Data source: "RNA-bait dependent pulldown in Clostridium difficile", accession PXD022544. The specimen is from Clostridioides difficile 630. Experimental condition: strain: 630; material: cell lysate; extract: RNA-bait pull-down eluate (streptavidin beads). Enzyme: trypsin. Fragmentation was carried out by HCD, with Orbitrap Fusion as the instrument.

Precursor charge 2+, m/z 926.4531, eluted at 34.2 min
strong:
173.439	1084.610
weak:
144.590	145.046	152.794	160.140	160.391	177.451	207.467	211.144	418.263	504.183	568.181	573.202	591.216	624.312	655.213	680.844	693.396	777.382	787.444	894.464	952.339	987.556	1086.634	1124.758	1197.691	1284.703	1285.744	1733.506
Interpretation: [Gln->pyro-Glu]-QGM[Oxidation]HDSLPSILNSALNR
Assignment confidence: 90%
PTMs: cyclisation to pyroglutamate on the N-terminus and oxidation on M3
Elemental formula: C77H126N24O27S
Calculated monoisotopic mass: 1850.8945 Da
Precursor error: -1.5 ppm
From protein: MrfA-like Zn-binding domain-containing protein (CD630_31500, Q184Z0)
Species: Clostridioides difficile
Observed mass: 1850.892 Da
Annotated peaks: 504.183 b(5)-CH4SO | 568.181 b(5) | 591.216 b(6)-CH4SO | 655.213 b(6) | 787.444 y(7) | 987.556 y(9) | 1084.610 y(10) | 1197.691 y(11)